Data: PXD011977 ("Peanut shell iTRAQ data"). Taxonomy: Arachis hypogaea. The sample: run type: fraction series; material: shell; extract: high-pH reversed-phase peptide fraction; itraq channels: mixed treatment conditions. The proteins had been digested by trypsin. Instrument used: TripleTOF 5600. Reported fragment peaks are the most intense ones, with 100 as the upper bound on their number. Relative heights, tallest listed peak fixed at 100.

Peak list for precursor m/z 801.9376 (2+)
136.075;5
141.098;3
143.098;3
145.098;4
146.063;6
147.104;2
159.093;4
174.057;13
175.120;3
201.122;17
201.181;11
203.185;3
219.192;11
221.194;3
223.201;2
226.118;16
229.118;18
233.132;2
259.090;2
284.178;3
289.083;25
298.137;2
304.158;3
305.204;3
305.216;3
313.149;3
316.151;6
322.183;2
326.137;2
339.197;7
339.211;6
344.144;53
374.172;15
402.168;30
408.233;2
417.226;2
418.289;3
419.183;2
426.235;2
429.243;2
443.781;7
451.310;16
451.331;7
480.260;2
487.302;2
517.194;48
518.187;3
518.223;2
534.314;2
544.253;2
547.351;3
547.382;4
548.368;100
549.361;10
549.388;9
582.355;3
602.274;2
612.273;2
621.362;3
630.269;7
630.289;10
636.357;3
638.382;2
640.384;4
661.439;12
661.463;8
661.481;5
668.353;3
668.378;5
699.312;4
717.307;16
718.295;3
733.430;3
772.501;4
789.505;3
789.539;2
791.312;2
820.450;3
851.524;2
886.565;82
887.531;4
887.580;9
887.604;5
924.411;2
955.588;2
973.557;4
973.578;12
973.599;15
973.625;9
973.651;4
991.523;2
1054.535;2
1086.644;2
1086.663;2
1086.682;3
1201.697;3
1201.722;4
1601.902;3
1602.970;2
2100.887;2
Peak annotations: y1 +K[iTRAQ8plex] at 451.310; y2 +P at 548.368; y3 +L at 661.463; y4 +Q at 789.505; y5 +P at 886.565; y5 2+ at 443.781; y6 +S at 973.599; y6 2+ at 487.302; y7 +L at 1086.682; y8 +D at 1201.722; b1 +[Acetyl]-M at 174.057; b2 +D at 289.083; b3 +L at 402.168; b4 +D at 517.194; b5 +L at 630.289; b6 +S at 717.307; y4-NH3 at 772.501; y6-H2O at 955.588; b5-H2O at 612.273; b6-H2O at 699.312; b8-H2O at 924.411; a1 at 146.063; a3 at 374.172; int LS at 201.122; int PQ at 226.118; int DL at 229.118; int DLS-H2O at 298.137; int SPQ at 313.149; int DLS at 316.151; int DLD at 344.144; int LSPQ at 426.235
Candidate: [Acetyl]-MDLDLSPQLPK[iTRAQ8plex]
Est. probability: 0.99
Molecular formula: C64[13C]7H119N16[15N]O22S
Theoretical neutral mass: 1601.8641 Da
Mass error: -2.2 ppm
Cleavages seen: 10 of 10
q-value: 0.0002
Measured neutral mass: 1601.861 Da
Order not shown by the fragments: none